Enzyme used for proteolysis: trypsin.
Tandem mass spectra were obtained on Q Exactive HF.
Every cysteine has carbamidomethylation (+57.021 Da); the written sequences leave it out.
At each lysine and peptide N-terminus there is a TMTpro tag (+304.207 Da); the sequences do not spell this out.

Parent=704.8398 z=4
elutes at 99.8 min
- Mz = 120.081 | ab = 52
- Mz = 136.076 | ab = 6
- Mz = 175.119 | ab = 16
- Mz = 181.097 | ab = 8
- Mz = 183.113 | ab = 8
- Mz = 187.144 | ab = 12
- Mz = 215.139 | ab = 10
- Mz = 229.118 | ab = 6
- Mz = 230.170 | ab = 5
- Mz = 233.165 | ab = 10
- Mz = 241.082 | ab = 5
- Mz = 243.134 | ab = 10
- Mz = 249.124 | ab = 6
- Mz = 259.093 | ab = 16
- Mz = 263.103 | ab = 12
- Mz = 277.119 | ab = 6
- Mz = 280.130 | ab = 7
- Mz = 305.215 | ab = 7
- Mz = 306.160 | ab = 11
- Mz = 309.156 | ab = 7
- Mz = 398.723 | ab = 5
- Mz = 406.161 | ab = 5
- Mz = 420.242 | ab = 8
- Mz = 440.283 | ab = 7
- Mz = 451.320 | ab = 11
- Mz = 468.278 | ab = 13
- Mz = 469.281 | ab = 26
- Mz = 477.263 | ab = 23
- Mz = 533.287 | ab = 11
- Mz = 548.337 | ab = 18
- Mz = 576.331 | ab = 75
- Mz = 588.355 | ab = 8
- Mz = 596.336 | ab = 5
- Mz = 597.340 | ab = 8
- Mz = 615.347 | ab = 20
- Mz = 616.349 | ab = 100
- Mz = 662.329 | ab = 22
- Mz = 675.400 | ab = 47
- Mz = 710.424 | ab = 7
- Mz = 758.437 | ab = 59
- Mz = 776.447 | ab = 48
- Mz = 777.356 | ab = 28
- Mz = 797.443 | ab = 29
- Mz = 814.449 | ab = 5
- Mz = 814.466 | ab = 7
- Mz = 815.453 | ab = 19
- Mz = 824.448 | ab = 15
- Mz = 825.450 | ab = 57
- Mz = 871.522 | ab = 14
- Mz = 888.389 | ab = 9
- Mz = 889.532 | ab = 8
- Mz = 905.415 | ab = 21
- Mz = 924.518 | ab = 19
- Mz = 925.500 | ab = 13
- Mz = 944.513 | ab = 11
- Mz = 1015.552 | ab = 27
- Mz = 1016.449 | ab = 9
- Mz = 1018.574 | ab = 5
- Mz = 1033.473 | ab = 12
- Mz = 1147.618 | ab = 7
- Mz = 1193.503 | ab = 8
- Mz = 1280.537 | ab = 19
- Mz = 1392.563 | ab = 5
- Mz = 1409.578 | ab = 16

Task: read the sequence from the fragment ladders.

Precursor: m/z 704.8398; charge: 4+; neutral mass: 2815.330 Da.

y ladder, read from the C-terminal end, beginning with water plus a proton (19.018):
y1 175.119: +156.101 = R
y2 306.160: +131.041 = M
y4 533.287: +227.127 = possibly A + R, or L/I + N, or Q + V
y5 662.329: +129.042 = E
y6 777.356: +115.027 = D
y7 905.415: +128.059 = Q
y8 1033.473: +128.058 = Q
y9 1193.503: +160.030 = C(+57.02)
y10 1280.537: +87.034 = S
y11 1409.578: +129.041 = E
From: last y ion; to: whole peptide (MH+); difference: 1406.76 = a stretch of undetermined residues

b ladder (N-terminus first), start = proton (1.007):
b1 420.242: +419.235 = D with the terminal +304.21
b2 477.263: +57.021 = G
b3 576.331: +99.068 = V
b4 675.400: +99.069 = V
b5 776.447: +101.047 = T
b6 889.532: +113.085 = L/I
b7 1018.574: +129.042 = E
b8 1147.618: +129.044 = E

From b 1147.618, y 1409.578 and the neutral mass: 260.15 = possibly F + L/I

The steps fix DGVVTLEE[260.15]ESCQQDE[227.127]MR, where a mass stands for residues that they leave open. I and L are not distinguished.

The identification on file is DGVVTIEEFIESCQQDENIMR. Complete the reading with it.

FI accounts for the 260.15 gap (calc. 260.152).
NI accounts for the 227.127 gap (calc. 227.127).
The whole peptide comes to 2815.333 Da, against 2815.330 measured.

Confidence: 0.99
Explained peaks: 175.119 y1 | 306.160 y2 | 533.287 y4 | 662.329 y5 | 777.356 y6 | 905.415 y7 | 1033.473 y8 | 1193.503 y9 | 1280.537 y10 | 1409.578 y11 | 420.242 b1 | 477.263 b2 | 576.331 b3 | 675.400 b4 | 776.447 b5 | 889.532 b6 | 1018.574 b7 | 1147.618 b8 | 888.389 y7-NH3 | 1016.449 y8-NH3 | 1392.563 y11-NH3 | 758.437 b5-H2O | 871.522 b6-H2O | 548.337 a3 | 187.144 int(TI-CO) | 215.139 int(TI) | 241.082 int(EE-H2O) | 243.134 int(IE) | 249.124 int(EF-CO) | 259.093 int(EE) | 277.119 int(EF) | 406.161 int(EEF) | 120.081 imm(F) | 305.215 intact tag